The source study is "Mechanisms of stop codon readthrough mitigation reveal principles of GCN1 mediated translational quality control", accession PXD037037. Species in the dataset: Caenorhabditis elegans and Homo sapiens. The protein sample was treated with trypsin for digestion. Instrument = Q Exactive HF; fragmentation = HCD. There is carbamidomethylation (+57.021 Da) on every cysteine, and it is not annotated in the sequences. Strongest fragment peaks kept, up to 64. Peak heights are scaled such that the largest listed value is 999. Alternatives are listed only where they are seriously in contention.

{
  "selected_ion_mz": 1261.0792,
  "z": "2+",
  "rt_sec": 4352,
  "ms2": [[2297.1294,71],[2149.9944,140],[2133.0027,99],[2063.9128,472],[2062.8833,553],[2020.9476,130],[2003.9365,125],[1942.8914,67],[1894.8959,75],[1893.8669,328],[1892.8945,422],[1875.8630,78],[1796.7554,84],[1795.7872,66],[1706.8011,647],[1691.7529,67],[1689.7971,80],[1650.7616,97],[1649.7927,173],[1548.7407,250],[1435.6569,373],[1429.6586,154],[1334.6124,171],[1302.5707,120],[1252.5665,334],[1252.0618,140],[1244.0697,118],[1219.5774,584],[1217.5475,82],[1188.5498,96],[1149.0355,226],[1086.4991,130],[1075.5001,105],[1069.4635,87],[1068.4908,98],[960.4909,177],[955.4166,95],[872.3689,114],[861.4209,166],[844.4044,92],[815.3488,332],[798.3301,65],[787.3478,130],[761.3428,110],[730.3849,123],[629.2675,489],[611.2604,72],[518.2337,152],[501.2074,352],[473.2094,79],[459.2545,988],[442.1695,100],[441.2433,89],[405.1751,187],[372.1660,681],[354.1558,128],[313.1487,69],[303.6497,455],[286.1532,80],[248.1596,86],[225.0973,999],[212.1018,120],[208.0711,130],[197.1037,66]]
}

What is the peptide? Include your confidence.
SHFEQWGTLTDCVVMRDPNTK 0.99

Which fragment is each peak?
a(2)+ (197.1037), int PN (212.1018), b(2)+ (225.0973), y(2)+ (248.1596), int PNT (313.1487), b(3)-H2O+ (354.1558), b(3)+ (372.1660), int FEQ (405.1751), y(4)-H2O+ (441.2433), y(4)+ (459.2545), a(4)+ (473.2094), b(4)+ (501.2074), b(5)-H2O+ (611.2604), b(5)+ (629.2675), y(6)+ (730.3849), a(6)+ (787.3478), b(6)+ (815.3488), y(7)+ (861.4209), b(7)+ (872.3689), y(8)+ (960.4909), b(9)-H2O+ (1068.4908), b(9)-NH3+ (1069.4635), y(18)++ (1075.5001), b(9)+ (1086.4991), y(19)++ (1149.0355), y(10)+ (1219.5774), prec-H2O++ (1252.0618), prec-NH3++ (1252.5665), b(11)+ (1302.5707), y(11)+ (1334.6124), y(12)+ (1435.6569), y(13)+ (1548.7407), y(14)+ (1649.7927), y(15)-NH3+ (1689.7971), y(15)+ (1706.8011), y(16)-NH3+ (1875.8630), y(16)+ (1892.8945), y(17)-NH3+ (2003.9365), y(17)+ (2020.9476), y(18)+ (2149.9944)